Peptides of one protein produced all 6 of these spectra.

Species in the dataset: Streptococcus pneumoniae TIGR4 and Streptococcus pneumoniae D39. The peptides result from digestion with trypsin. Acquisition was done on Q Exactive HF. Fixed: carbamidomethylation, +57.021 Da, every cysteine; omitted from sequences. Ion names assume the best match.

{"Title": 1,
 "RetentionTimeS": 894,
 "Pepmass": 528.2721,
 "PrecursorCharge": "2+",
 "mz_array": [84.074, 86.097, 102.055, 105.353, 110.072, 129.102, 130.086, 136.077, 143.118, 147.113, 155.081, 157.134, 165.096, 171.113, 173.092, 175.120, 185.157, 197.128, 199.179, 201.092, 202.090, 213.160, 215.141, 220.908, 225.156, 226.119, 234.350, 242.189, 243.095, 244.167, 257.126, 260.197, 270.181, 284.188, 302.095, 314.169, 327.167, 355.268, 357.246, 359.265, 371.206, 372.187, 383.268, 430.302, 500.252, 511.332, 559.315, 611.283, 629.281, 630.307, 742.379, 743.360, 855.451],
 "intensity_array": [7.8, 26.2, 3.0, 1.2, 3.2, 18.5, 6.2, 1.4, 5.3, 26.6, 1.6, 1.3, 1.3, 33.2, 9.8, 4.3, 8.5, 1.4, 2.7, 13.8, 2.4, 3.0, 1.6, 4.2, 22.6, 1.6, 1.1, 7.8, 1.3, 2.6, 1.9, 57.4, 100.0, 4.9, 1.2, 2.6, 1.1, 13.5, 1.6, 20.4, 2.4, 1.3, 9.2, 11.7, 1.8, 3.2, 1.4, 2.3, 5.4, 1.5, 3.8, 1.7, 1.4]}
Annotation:
86.097 → immonium L/I
102.055 → immonium E
110.072 → immonium H
129.102 → y1-H2O
130.086 → y1-NH3
147.113 → y1
173.092 → a2
314.169 → b3
371.206 → y3
500.252 → y4
611.283 → y5-H2O
629.281 → y5
742.379 → y6
855.451 → y7
Best candidate: AEIIEESHK [0.99]

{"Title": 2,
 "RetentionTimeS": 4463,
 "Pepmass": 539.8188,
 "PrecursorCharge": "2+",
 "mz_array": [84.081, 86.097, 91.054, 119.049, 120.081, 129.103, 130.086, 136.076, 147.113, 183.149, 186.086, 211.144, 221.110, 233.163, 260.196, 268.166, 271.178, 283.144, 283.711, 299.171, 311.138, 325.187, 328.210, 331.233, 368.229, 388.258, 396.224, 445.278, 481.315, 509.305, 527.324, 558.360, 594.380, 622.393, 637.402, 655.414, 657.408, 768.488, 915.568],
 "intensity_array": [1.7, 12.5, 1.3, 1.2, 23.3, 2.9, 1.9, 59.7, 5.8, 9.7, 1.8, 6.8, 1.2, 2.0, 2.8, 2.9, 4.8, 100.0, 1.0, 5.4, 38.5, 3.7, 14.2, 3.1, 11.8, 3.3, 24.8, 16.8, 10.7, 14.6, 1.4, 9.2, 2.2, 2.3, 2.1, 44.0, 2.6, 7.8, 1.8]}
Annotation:
84.081 → immonium K-NH3
86.097 → immonium L/I
120.081 → immonium F
129.103 → y1-H2O
130.086 → y1-NH3
136.076 → immonium Y
147.113 → y1
183.149 → LP-CO internal
186.086 → GGA internal
211.144 → LP internal
260.196 → y2
268.166 → PLG internal
283.144 → a2
299.171 → LGGA internal
311.138 → b2
325.187 → PLGG internal
328.210 → y7^2
331.233 → y3
388.258 → y4
396.224 → a3
445.278 → y5
509.305 → PLGGAI internal
558.360 → y6
655.414 → y7
768.488 → y8
915.568 → y9
Best candidate: YFLPLGGAIK [0.99]

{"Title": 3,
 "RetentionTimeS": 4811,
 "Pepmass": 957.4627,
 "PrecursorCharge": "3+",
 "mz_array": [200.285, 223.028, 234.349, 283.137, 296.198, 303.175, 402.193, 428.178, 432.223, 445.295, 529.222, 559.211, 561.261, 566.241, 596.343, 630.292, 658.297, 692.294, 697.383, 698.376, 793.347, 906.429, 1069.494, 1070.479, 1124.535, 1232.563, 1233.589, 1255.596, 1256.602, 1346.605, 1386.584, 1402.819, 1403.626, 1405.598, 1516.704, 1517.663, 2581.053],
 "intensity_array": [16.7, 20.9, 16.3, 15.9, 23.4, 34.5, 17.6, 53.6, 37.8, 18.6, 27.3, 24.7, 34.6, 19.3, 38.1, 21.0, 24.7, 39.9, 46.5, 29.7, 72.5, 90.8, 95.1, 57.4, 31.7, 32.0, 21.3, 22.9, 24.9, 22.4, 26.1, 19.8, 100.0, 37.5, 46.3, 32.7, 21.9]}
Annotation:
283.137 → b3-H2O
296.198 → PVV internal
303.175 → y3
428.178 → PSQD internal
432.223 → y4
561.261 → y5
596.343 → b6
692.294 → y6
697.383 → b7
793.347 → y7
906.429 → y8
1069.494 → y9
1232.563 → y10
1255.596 → b12
1256.602 → b12 isotope
1346.605 → y11
1386.584 → y12-NH3
1403.626 → y12
1516.704 → y13
Best candidate: DGKPVVTPSQDMVLGNYYLTMEEAGR [0.99]

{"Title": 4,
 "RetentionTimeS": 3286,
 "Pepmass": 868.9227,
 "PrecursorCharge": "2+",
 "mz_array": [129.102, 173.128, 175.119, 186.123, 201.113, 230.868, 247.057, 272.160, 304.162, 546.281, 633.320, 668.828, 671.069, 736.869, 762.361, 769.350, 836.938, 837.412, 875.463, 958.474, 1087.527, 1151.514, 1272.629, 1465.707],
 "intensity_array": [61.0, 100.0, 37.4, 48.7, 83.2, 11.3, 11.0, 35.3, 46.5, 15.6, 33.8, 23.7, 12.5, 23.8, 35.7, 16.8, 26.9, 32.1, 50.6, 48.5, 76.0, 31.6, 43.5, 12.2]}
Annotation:
173.128 → a2
175.119 → y1
186.123 → GK internal
272.160 → b3
304.162 → y2
546.281 → y4
633.320 → y5
668.828 → y11^2
762.361 → y6
875.463 → y7
958.474 → b9-NH3
1087.527 → y9-CH4SO
1151.514 → y9
1465.707 → y12
Best candidate: SIAEGKEM[Oxidation]IESLEER [0.99]

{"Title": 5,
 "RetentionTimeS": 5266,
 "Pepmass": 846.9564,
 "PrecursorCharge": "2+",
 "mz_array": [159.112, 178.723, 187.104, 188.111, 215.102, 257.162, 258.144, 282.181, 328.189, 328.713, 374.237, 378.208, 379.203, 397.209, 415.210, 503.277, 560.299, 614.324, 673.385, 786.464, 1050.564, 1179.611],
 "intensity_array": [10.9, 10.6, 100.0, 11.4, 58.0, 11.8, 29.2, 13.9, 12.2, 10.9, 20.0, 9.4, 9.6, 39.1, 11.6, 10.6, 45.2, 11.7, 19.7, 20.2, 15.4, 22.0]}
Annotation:
187.104 → a2
215.102 → b2
258.144 → y2-NH3
328.189 → b3
374.237 → y3
397.209 → b4-H2O
415.210 → b4
503.277 → y4
560.299 → y5
673.385 → y6
786.464 → y7
1050.564 → y9
1179.611 → y10
Best candidate: DVLSVETYLLGEVQK [0.99]

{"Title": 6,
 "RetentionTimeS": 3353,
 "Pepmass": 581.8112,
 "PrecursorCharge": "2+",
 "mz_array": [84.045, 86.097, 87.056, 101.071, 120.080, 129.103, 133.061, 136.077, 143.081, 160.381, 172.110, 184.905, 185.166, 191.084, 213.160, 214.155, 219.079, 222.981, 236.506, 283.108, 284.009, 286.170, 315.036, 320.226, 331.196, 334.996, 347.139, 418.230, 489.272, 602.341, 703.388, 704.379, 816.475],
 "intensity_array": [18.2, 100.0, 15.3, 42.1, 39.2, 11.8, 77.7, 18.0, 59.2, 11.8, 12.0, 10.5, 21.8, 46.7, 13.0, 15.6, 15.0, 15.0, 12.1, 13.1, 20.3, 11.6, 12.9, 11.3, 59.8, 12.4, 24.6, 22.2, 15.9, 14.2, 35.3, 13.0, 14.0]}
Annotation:
84.045 → immonium Q-NH3
86.097 → immonium L/I
101.071 → immonium Q
129.103 → y1-H2O
191.084 → a2
219.079 → b2
331.196 → y3
347.139 → b3
418.230 → y4
489.272 → y5
602.341 → y6
703.388 → y7
816.475 → y8
Best candidate: SMQITLASPSK [0.99]

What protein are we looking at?
DNA-directed RNA polymerase subunit beta' (rpoC, Q04IK7, Streptococcus pneumoniae).

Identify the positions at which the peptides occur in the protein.
SMQITLASPSK (9-19), DGKPVVTPSQDMVLGNYYLTMEEAGR (485-510), YFLPLGGAIK (594-603), AEIIEESHK (670-678), SIAEGKEMIESLEER (828-842), DVLSVETYLLGEVQK (1041-1055).

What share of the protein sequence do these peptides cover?
7% (86 of 1225 residues).